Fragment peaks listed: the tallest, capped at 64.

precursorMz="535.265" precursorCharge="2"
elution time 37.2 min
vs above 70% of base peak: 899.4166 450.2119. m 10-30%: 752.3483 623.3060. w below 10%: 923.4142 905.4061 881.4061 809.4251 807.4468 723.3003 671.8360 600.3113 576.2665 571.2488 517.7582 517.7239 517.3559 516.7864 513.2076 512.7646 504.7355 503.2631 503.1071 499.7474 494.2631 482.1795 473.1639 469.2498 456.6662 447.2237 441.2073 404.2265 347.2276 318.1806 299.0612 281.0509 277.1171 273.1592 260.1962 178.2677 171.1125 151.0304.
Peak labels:
  171.11 b(2)
  260.20 y(2)
  277.12 internal FE
  318.18 b(3)
  347.23 y(3)
  441.21 y(7)-H2O^2+
  447.22 b(4)
  450.21 y(7)^2+
  494.26 y(4)
  499.75 y(8)^2+
  503.26 parent-CH4SO^2+
  576.27 b(5)
  623.31 y(5)
  723.30 b(6)
  752.35 y(6)
  881.41 y(7)-H2O
  899.42 y(7)
  905.41 b(8)-H2O
  923.41 b(8)
Assignment: AVFEEM(ox)SLK
Probability correct: 99%
Modified residues: oxidation on M6
Elemental formula: C47H76N10O16S
Calculated monoisotopic mass: 1068.5161 Da
Matched intensity: 80%
Bonds covered: 8 of 8
Protein match: Peroxisomal bifunctional enzyme (EHHADH, Q08426)
Residues: 381-389
Species: Homo sapiens
Residues whose order the peaks leave open: none

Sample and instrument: The sample is from Homo sapiens. Experimental condition: extract: HLA ligand immunoaffinity purification; method: Orbitrap Fusion Lumos DDA. No protease was added before measurement. Fragmentation by CID.